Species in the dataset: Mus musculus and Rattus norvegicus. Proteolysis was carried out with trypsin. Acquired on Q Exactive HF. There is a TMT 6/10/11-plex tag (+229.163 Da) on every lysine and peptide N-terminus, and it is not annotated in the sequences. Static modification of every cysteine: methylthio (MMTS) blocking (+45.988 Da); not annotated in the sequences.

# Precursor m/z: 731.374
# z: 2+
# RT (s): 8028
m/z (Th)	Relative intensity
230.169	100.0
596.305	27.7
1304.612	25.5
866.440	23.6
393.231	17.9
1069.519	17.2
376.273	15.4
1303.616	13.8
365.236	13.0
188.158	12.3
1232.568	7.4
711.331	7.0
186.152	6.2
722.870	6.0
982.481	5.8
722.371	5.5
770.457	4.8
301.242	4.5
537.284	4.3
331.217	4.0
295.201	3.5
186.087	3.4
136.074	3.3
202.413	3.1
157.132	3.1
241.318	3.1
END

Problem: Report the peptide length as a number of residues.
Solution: Its length is 9 residues.

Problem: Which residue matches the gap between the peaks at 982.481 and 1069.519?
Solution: The gap amounts to 87.038; the matching residue is serine (S) at residue mass 87.032.

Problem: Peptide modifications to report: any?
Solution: No.

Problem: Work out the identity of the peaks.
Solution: 376.273 (y1) | 596.305 (y3) | 711.331 (y4) | 982.481 (y7) | 1069.519 (y8) | 393.231 (b1) | 537.284 (b3) | 866.440 (b6) | 365.236 (a1) | 722.371 (precursor-H2O++) | 136.074 (imm. Y) | 230.169 (tag ion) | 722.870 (precursor-H2O++ iso1)

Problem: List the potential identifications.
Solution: YSGTLDCAK (99%)

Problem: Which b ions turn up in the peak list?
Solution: b1, b3 and b6.

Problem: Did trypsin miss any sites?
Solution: None were missed.

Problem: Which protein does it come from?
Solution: Mitochondrial carnitine/acylcarnitine carrier protein (Slc25a20, Q9Z2Z6, Mus musculus), residues 149 to 157 (not unique: other genes encoding it, 1).

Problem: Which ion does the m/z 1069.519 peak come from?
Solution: The ion y8 gives the peak at m/z 1069.519; it corresponds to the last 8 residues (SGTLDCAK), charge 1+.